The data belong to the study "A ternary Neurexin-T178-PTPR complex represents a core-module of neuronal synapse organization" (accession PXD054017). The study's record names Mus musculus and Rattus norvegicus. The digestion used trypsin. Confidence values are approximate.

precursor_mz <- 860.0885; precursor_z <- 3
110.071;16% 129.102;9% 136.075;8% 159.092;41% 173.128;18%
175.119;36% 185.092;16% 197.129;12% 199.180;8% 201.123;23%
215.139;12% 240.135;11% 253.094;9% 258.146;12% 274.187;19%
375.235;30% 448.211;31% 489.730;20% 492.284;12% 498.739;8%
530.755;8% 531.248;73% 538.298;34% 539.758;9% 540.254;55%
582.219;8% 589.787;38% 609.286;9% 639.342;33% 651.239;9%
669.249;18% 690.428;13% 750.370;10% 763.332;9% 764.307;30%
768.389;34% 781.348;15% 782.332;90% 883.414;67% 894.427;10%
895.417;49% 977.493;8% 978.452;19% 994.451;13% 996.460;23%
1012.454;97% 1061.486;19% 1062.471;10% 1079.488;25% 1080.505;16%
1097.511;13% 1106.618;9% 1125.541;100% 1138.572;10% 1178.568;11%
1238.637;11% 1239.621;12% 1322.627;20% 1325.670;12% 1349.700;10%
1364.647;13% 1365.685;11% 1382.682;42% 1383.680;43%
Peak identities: 175.119 y1, 274.187 y2, 375.235 y3, 538.298 y4, 639.342 y5, 768.389 y6, 883.414 y7, 1012.454 y8, 1125.541 y9, 1238.637 y10, 1325.670 y11, 1382.682 y12, 253.094 b2, 582.219 b5, 669.249 b6, 782.332 b7, 895.417 b8, 448.211 b8(2+), 996.460 b9, 498.739 b9(2+), 1097.511 b10, 750.370 y6-H2O, 994.451 y8-H2O, 651.239 b6-H2O, 978.452 b9-H2O, 489.730 b9-H2O(2+), 540.254 b10-H2O(2+), 1178.568 b11-H2O, 589.787 b11-H2O(2+), 1322.627 b13-H2O, 173.128 int(SL-CO), 197.129 int(LT-H2O), 201.123 int(SL), 215.139 int(LT), 240.135 int(TVG-H2O), 258.146 int(TVG), 110.071 Imm-H, 136.075 Imm-Y, 1383.680 y12 isotope
Proposed peptide: HN[Deamidated]VDDSLLTTVGSLLEDETYTVR
ID confidence: confident
Modified residues: deamidation on N2 | Molecular formula: C110H176N28O43 | Monoisotopic mass: 2577.2446 Da | Share of listed intensity explained: 73% | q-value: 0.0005 | Observed mass: 2577.244 Da | Residues whose order the peaks leave open: H1-N2, V3-D5